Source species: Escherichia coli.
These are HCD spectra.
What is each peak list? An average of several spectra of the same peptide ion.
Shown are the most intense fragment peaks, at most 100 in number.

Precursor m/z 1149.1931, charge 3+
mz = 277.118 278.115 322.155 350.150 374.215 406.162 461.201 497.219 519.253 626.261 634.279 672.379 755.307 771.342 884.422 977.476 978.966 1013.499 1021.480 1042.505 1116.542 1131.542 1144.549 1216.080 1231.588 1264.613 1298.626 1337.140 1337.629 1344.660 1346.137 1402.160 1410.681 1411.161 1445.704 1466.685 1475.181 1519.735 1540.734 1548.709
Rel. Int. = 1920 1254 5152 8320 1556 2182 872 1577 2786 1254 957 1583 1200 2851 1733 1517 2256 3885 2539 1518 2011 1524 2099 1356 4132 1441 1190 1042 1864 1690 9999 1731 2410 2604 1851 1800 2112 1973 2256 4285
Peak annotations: {"277.118": "internal FE", "322.155": "a(2)", "350.150": "b(2)", "406.162": "internal FEE", "461.201": "internal PYEA", "497.219": "b(3)", "519.253": "y(4)", "626.261": "b(4)", "634.279": "y(5)", "755.307": "b(5)", "771.342": "y(6)", "884.422": "y(7)", "1021.480": "y(8)", "1042.505": "y(17)²⁺", "1216.080": "y(20)²⁺", "1264.613": "y(10)", "1337.140": "y(22)-H2O²⁺", "1337.629": "y(22)-NH3²⁺", "1346.137": "y(22)²⁺", "1475.181": "y(24)²⁺", "1548.709": "y(25)²⁺"}
Hits:
1. YWFEEPYEAFVELSDLYDKHIHDQSER: 99%
Mods: none; Elemental formula: C159H217N37O50; Calculated mass: 3444.5575 Da; Share of listed intensity explained: 59%; Cleavages seen: 12 of 26; Taxon: Escherichia coli; Stretches of unproven order: Y1-W2, P6-Y7, E8-F10, V11-Y17, D18-K19, Q24-R27